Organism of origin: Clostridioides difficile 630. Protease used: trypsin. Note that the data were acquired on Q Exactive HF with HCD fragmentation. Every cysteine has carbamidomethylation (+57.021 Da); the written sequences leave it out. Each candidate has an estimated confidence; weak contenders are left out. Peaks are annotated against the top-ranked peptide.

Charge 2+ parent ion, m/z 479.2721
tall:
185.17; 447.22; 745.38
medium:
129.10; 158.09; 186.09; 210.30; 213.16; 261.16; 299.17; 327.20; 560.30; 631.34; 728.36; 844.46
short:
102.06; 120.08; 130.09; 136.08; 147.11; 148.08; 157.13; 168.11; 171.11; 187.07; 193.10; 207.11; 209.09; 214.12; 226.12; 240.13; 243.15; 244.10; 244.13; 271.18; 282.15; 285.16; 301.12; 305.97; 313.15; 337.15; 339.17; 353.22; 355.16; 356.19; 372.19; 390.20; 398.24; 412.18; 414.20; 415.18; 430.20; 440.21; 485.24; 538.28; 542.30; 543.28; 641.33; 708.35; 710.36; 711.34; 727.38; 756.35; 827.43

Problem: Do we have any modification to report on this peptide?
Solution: Modifications to report: none.

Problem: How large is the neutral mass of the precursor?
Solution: By the relation M = (m/z − 1.00728) × 2, M is 956.530 Da.

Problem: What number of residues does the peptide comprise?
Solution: The peptide is 9 residues long.

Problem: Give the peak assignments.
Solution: 147.11 [y(1) +K]; 261.16 [y(2) +N]; 390.20 [y(3) +E]; 447.22 [y(4) +G]; 560.30 [y(5) +L]; 631.34 [y(6) +A]; 745.38 [y(7) +N]; 844.46 [y(8) +V]; 213.16 [b(2) +LV]; 327.20 [b(3) +N]; 398.24 [b(4) +A]; 129.10 [y(1)-H2O]; 130.09 [y(1)-NH3]; 243.15 [y(2)-H2O]; 244.13 [y(2)-NH3]; 372.19 [y(3)-H2O]; 430.20 [y(4)-NH3]; 543.28 [y(5)-NH3]; 727.38 [y(7)-H2O]; 728.36 [y(7)-NH3]; 827.43 [y(8)-NH3]; 185.17 [a(2)]; 158.09 [int(NA-CO)]; 171.11 [int(LG)]; 186.09 [int(NA)]; 187.07 [int(GE)]; 214.12 [int(VN)]; 285.16 [int(VNA)]; 299.17 [int(NAL)]; 301.12 [int(GEN)]; 356.19 [int(NALG)]; 414.20 [int(LGEN)]; 102.06 [E immonium]

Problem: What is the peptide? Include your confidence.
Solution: LVNALGENK 99%

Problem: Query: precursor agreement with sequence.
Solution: Calculated m/z 479.2718 implies an error of +0.6 ppm.

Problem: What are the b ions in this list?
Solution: b2, b3 and b4.

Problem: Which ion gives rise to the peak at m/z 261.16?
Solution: It is y(2) at m/z 261.16: the last 2 residues (NK), charge 1+.